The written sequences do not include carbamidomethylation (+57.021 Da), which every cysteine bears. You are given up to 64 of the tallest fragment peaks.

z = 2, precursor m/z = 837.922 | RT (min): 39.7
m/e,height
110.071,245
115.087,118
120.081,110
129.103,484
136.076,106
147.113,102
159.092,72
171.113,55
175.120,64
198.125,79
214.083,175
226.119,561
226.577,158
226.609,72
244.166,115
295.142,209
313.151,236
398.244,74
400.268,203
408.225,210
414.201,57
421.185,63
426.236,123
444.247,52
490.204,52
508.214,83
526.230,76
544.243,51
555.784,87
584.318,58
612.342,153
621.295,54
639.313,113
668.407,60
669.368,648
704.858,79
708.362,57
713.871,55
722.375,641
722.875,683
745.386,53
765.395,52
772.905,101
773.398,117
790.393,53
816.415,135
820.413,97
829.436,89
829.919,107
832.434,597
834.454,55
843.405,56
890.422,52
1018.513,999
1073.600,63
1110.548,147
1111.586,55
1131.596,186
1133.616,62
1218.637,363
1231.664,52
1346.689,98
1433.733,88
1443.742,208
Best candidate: [+43.0058]-STPQSIWYGPDRPK
Confidence in the match: moderate
Neutral mass: 1673.829 Da
Assignments: 1018.513 y8 | 722.875 y12++ isotope | 669.368 y6 | 722.375 y12++ | 832.434 y7 | 226.119 internal PQ | 129.103 y1-H2O | 1218.637 y10 | 313.151 internal PQS | 295.142 internal PQS-H2O | 1443.742 y12 | 400.268 y3 | 1131.596 y9 | 214.083 b2-H2O | 612.342 y5 | 426.236 internal PQSI | 244.166 y2 | 639.313 b6-H2O | 136.076 imm(Y) | 147.113 y1 | 772.905 y13++ | 1346.689 y11 | 198.125 internal PQ-CO | 526.230 b5-H2O | 159.092 imm(W) | 414.201 internal TPQS | 843.405 b7 | 544.243 b5

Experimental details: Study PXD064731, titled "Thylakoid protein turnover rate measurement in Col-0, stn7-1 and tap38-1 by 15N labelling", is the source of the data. Sample organism: Arabidopsis thaliana. The sample: strain: Col-0; genotype: wild type; treatment: 15N metabolic labelling. Proteolytic enzyme: trypsin. Instrument = Orbitrap Exploris 240; fragmentation = HCD.